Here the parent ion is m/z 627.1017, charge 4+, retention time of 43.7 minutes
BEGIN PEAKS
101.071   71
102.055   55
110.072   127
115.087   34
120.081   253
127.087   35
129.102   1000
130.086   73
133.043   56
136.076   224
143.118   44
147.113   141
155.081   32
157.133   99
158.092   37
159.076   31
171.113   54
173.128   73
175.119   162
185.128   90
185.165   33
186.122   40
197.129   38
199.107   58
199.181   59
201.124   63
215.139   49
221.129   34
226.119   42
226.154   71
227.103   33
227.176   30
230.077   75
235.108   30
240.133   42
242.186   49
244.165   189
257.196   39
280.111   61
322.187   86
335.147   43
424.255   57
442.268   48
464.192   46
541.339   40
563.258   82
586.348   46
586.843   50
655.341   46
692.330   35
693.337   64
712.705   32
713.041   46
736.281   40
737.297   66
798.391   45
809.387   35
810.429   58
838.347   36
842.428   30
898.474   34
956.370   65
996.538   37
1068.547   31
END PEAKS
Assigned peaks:
mz,ion
147.11,y1+
244.17,y2+
442.27,y4+
541.34,y5+
898.47,y9+
1068.55,y19++
712.71,y19+++
242.19,b2+
129.10,y1-H2O+
130.09,y1-NH3+
226.15,y2-H2O+
424.26,y4-H2O+
101.07,imm. Q
102.06,imm. E
713.04,y19+++ M+1
Rank 1: LKKPEAVRWEKLEGQGDVPTPK
Confidence in the match: 0.90
Share of listed intensity explained: 39%
Organism: Homo sapiens
Residues whose order the peaks leave open: L1-K2, P4-E13, G14-D17, P19-T20

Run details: Derived from Homo sapiens. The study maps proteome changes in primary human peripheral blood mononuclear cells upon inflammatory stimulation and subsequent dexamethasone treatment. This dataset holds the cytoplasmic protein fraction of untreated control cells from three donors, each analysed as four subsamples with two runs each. Enzymatic digestion was performed using trypsin. Ion dissociation was performed by HCD.